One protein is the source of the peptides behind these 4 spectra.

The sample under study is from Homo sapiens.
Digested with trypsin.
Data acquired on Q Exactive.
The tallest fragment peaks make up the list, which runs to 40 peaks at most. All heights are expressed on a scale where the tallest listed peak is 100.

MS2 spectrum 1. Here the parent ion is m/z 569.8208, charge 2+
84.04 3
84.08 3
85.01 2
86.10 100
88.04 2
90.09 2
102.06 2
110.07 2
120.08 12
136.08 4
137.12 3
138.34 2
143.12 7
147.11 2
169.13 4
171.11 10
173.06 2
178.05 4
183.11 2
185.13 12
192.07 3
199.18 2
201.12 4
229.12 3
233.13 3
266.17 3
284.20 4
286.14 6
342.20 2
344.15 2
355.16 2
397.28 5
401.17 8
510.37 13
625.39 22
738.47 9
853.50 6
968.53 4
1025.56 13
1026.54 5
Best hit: LGDDIDLIVR[Label:13C(6)15N(4)]
Confidence: 99%
Runners-up: -
Assignments: {"86.10": "imm(L/I)", "625.39": "y5", "510.37": "y4", "1025.56": "y9", "185.13": "y1", "171.11": "b2", "738.47": "y6", "401.17": "b4", "143.12": "a2", "286.14": "b3", "853.50": "y7", "397.28": "y3", "968.53": "y8", "284.20": "y2", "201.12": "int DI-28", "229.12": "int DI", "344.15": "int DDI", "342.20": "int IDL", "173.06": "int GD", "88.04": "imm(D)"}

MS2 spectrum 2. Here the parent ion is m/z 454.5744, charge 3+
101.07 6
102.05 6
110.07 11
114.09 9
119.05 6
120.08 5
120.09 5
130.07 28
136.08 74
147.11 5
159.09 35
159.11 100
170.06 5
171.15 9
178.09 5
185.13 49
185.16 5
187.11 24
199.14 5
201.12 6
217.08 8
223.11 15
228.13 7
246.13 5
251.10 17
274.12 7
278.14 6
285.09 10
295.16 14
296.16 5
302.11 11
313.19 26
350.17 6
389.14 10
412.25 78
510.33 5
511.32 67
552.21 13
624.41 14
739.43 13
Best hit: SVYSWDIVVQR[Label:13C(6)15N(4)]
Confidence: 99%
Runners-up: -
Assignments: {"159.11": "a2", "412.25": "y3", "136.08": "imm(Y)", "511.32": "y4", "185.13": "y1", "159.09": "imm(W)", "313.19": "y2", "187.11": "b2", "251.10": "int YS", "223.11": "int YS-28", "624.41": "y5", "552.21": "int YSWD", "739.43": "y6", "302.11": "int WD", "389.14": "int SWD", "171.15": "int VV-28", "274.12": "int SW", "228.13": "int VQ", "350.17": "b3", "101.07": "imm(Q)", "246.13": "int SW-28", "199.14": "int VV", "296.16": "y2-17"}

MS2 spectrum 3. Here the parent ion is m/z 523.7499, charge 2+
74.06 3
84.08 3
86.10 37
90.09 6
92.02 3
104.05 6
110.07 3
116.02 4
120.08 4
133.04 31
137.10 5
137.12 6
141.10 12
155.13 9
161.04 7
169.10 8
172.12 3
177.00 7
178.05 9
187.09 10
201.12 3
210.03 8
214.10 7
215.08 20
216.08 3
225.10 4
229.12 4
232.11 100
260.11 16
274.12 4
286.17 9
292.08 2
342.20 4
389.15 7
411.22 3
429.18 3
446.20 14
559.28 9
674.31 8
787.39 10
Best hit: C[Carbamidomethyl]VIDIC[Carbamidomethyl]MK[Label:13C(6)15N(2)]
Confidence: 99%
Runners-up: -
Assignments: {"232.11": "a2", "86.10": "imm(L/I)", "133.04": "a1", "260.11": "b2", "446.20": "y3", "787.39": "y6", "155.13": "y1", "286.17": "y2", "559.28": "y4", "674.31": "y5", "389.15": "int DIC[Carbamidomethyl]", "104.05": "imm(M)", "137.12": "y1-18", "274.12": "int IC[Carbamidomethyl]", "342.20": "int IDI", "229.12": "int ID", "429.18": "y3-17", "201.12": "int ID-28", "292.08": "int C[Carbamidomethyl]M"}

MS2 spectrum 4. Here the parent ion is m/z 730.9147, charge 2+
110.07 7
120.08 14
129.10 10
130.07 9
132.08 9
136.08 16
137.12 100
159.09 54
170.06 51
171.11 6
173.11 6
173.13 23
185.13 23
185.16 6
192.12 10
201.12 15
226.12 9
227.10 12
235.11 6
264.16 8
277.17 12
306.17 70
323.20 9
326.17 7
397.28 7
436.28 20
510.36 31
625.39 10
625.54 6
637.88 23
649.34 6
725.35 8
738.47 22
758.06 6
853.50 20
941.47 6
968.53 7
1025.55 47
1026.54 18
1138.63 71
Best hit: WK[Label:13C(6)15N(2)]LGDDIDLIVR[Label:13C(6)15N(4)]
Confidence: 99%
Runners-up: -
Assignments: {"1138.63": "y10", "306.17": "b2-17", "159.09": "imm(W)", "1025.55": "y9", "510.36": "y4", "185.13": "y1", "637.88": "y11^2", "738.47": "y6", "436.28": "b3", "853.50": "y7", "625.39": "y5", "323.20": "b2", "397.28": "y3", "968.53": "y8", "171.11": "int LG"}

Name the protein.
Eukaryotic translation initiation factor 3 subunit D (EIF3D, O15371).

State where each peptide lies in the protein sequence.
SVYSWDIVVQR (261-271), WKLGDDIDLIVR (363-374), LGDDIDLIVR (365-374), CVIDICMK (493-500).

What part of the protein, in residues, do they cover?
They cover 31 of 548 residues (6%).